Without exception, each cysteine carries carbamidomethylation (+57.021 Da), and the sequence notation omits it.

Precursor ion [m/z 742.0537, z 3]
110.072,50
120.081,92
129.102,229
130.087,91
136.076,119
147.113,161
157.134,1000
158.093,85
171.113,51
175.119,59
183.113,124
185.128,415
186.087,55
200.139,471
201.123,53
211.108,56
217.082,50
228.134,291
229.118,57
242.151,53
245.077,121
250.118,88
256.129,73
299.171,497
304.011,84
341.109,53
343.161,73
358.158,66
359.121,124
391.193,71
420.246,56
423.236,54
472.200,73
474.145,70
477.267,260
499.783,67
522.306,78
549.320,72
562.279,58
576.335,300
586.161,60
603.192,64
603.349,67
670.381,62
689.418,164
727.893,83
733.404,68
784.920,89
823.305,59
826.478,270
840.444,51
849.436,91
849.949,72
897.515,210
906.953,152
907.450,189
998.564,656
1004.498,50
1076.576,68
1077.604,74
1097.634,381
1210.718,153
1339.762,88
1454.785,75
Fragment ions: {"y1": 147.113, "y4": 420.246, "y5": 477.267, "y6": 576.335, "y7": 689.418, "y8": 826.478, "y9": 897.515, "y10": 998.564, "y10²⁺": 499.783, "y11": 1097.634, "y11²⁺": 549.320, "y12": 1210.718, "y13": 1339.762, "y13²⁺": 670.381, "y14": 1454.785, "y14²⁺": 727.893, "y15²⁺": 784.920, "y16²⁺": 849.436, "y17²⁺": 906.953, "b2": 185.128, "b3": 299.171, "y1-H2O": 129.102, "y1-NH3": 130.087, "a2": 157.134, "int VT-H2O": 183.113, "int IN-CO": 200.139, "int VT": 201.123, "int DE-CO": 217.082, "int IN": 228.134, "int LD": 229.118, "int DE": 245.077, "int DEN-H2O": 341.109, "int NLD": 343.161, "int LDE": 358.158, "int DEN": 359.121, "int TAHI": 423.236, "int NLDE": 472.200, "int DEND": 474.145, "immonium H": 110.072, "y17²⁺ isotope": 907.450}
Peptide call: AINLDENDELVTAHIVGSSVK (very strong)
Modified residues: none
Elemental formula: C95H158N26O35
Precursor mass error: +0.4 ppm
Share of listed intensity explained: 82%
Cleavages seen: 17 of 20
Protein's organism: Helicobacter cinaedi
Residues the ladder does not order: A1-I2, S18-V20

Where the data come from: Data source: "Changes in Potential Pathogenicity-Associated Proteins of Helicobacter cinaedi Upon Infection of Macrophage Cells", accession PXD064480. Sample organism: Helicobacter cinaedi CCUG 18818 = ATCC BAA-847. Recorded for this sample: strain: ATCC BAA-847. Protease for the digest: trypsin. Instrument for these spectra: Q Exactive HF.